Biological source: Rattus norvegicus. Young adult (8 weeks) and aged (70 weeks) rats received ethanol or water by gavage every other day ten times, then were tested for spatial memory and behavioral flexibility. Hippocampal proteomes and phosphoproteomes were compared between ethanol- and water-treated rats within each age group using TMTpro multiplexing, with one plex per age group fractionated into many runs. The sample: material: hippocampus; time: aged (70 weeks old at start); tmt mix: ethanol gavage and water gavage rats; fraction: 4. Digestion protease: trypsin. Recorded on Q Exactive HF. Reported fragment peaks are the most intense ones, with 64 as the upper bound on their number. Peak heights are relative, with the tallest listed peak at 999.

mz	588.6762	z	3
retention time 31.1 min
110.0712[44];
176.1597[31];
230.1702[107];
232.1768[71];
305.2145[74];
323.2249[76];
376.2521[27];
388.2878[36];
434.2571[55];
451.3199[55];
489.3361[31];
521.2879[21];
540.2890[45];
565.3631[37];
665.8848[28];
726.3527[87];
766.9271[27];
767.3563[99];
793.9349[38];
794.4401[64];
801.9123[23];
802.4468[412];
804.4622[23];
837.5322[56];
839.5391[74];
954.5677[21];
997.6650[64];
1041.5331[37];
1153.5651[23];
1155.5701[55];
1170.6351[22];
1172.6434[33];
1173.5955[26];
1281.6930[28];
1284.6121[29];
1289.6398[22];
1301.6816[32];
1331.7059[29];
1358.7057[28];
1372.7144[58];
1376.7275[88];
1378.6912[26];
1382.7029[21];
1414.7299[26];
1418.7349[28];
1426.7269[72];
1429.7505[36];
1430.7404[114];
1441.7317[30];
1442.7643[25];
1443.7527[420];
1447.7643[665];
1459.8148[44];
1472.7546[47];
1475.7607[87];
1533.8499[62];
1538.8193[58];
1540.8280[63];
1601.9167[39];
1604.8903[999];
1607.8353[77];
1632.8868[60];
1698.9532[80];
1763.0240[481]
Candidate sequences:
* (+304.21)-ESMDK(+304.21)NK(+304.21): high, 90%
PTMs: a TMTpro tag on the N-terminus, a TMTpro tag on K5 and a TMTpro tag on K7
Molecular formula: C57[13C]21H133N13[15N]6O23S
Calculated monoisotopic mass: 1763.0069 Da
Matched intensity: 7%
Bonds covered: 5 of 6
Source protein: Isocitrate dehydrogenase [NAD] subunit alpha, mitochondrial (Idh3a, Q99NA5)
Position in protein: 86-92
Neutral mass: 1763.007 Da
Residues the ladder does not order: M3-D4
Assignments: {"tag ion": 305.2145, "b1": 434.2571, "y1": 451.3199, "b2": 521.2879, "y2": 565.3631, "y6^2": 665.8848, "b4": 767.3563, "y3": 997.6650}